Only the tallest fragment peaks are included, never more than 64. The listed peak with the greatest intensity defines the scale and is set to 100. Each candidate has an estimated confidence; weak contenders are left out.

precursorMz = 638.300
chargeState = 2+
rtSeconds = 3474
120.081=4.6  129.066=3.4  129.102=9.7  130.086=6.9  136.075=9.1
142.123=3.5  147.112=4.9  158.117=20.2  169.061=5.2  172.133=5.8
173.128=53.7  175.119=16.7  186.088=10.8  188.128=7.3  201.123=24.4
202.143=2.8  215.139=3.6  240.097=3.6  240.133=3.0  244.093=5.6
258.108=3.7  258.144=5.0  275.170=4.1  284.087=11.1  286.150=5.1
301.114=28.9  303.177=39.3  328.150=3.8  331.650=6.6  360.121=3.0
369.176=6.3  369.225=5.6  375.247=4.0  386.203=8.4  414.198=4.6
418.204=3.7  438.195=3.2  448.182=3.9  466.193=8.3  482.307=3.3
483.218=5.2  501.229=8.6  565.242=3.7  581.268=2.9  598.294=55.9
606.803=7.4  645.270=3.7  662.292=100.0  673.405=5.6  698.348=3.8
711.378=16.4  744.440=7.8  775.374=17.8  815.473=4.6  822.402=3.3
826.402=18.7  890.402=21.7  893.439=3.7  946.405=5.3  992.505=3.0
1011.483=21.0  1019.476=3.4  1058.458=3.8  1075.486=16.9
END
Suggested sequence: SLGQDIPM[Oxidation]DQR
Estimated confidence: 0.99
Chemical formula: C51H86N16O20S
Calculated monoisotopic mass: 1274.5925 Da
Share of listed intensity explained: 73%
Bond coverage: 9 of 10
Source protein: E3 ubiquitin-protein ligase HUWE1 (HUWE1, Q7Z6Z7)
Fragment annotation:
  662.29 y5
  598.29 y5-CH4SO
  173.13 a2
  303.18 y2
  301.11 int GQD
  201.12 b2
  890.40 y7
  1011.48 y9-CH4SO
  826.40 y7-CH4SO
  775.37 y6
  1075.49 y9
  175.12 y1
  711.38 y6-CH4SO
  186.09 int GQ
  501.23 b5
  386.20 b4
  331.65 y5++
  369.18 b4-NH3
  244.09 int QD
  483.22 b5-H2O
  286.15 y2-NH3
  258.14 b3
  414.20 int LGQD
  1058.46 y9-NH3
  645.27 y5-NH3
  565.24 y4
  418.20 y3
  240.13 b3-H2O
  360.12 int PM[Oxidation]D

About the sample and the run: Sample origin: Homo sapiens. Spectra were acquired by HCD fragmentation.